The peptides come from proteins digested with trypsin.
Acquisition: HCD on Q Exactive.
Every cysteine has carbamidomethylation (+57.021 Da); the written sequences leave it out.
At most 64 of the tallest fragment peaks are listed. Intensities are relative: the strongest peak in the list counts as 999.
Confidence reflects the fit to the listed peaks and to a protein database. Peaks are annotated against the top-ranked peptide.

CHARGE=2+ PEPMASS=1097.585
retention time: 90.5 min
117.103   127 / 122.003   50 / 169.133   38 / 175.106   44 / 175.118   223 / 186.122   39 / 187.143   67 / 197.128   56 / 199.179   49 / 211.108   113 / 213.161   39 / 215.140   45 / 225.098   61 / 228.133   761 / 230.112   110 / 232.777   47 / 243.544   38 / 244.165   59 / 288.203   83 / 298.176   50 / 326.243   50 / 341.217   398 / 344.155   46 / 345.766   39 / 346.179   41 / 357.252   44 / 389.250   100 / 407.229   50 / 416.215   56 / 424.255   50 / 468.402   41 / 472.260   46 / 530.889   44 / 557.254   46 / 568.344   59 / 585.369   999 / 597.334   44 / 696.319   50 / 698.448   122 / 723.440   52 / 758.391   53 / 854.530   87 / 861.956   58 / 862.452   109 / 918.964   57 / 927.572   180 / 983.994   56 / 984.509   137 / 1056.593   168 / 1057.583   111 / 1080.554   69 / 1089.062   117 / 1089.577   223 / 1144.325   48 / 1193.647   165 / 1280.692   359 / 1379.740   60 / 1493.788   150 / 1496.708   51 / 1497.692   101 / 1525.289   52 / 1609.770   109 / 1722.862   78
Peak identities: int PV-CO (169.133), y1 (175.118), int TL-CO (187.143), int PV (197.128), b2-NH3 (211.108), int TL (215.140), int SH (225.098), b2 (228.133), int TQ (230.112), y2 (288.203), int PVT (298.176), b3 (341.217), int TQN (344.155), int LMT (346.179), y3 (389.250), b4 (472.260), y5-NH3 (568.344), y5 (585.369), y10^2 (597.334), y6 (698.448), y15^2 (861.956), y15^2+i (862.452), y16-NH3^2 (918.964), y8 (927.572), y9 (1056.593), p-NH3^2 (1089.062), y10 (1193.647), y11 (1280.692), y12 (1379.740), y13 (1493.788), b13 (1496.708), b14 (1609.770)
Proposed peptides:
* VQLMTQNVSHETQIPVTLR, probability 99%
Modifications: none; Elemental formula: C94H160N28O30S; Matched intensity: 71%; Cleavages seen: 14 of 18; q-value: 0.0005; Observed mass: 2193.155 Da; Residues whose order the peaks leave open: V1-Q2, T5-Q6, T12-Q13, P15-V16